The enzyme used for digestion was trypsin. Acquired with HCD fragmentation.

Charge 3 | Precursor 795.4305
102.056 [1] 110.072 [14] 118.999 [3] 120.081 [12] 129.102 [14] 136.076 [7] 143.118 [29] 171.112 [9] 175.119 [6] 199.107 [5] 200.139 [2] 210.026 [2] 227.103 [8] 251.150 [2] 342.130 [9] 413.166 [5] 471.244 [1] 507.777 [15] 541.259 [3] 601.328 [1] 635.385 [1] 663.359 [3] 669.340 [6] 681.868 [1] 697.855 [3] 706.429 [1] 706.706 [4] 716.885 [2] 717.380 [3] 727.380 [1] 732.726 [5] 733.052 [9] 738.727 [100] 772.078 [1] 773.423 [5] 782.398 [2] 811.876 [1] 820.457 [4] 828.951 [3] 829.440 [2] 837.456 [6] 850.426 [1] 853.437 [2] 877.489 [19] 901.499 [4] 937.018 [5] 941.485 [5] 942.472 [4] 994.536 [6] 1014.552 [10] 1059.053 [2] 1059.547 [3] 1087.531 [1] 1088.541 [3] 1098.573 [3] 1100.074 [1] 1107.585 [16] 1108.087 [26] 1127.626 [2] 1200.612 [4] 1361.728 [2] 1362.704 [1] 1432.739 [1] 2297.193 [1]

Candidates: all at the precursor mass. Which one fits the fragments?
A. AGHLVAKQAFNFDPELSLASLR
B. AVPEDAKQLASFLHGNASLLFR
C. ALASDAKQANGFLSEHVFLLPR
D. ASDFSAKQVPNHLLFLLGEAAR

AVPEDAKQLASFLHGNASLLFR, option B. Ion matches (b and y): 2 for A, 18 for B, 1 for C and 1 for D.

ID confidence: firm
Interpreted peaks:
E immonium: 102.056
H immonium: 110.072
F immonium: 120.081
a2: 143.118
b2: 171.112
y1: 175.119
internal PE-CO: 199.107
internal AK: 200.139
internal PE: 227.103
internal LH: 251.150
internal PED: 342.130
internal PEDA: 413.166
y9 2+: 507.777
internal PEDAK: 541.259
y5: 635.385
y6: 706.429
y13 2+: 716.885
y20 3+: 738.727
y14 2+: 773.423
y7: 820.457
y15-NH3 2+: 828.951
y15 2+: 837.456
y8: 877.489
y16 2+: 901.499
y17 2+: 937.018
y18 2+: 994.536
y9: 1014.552
y19 2+: 1059.053
y19 2+ isotope: 1059.547
y20-H2O 2+: 1098.573
y20 2+: 1107.585
y20 2+ isotope: 1108.087
y10: 1127.626
y12: 1361.728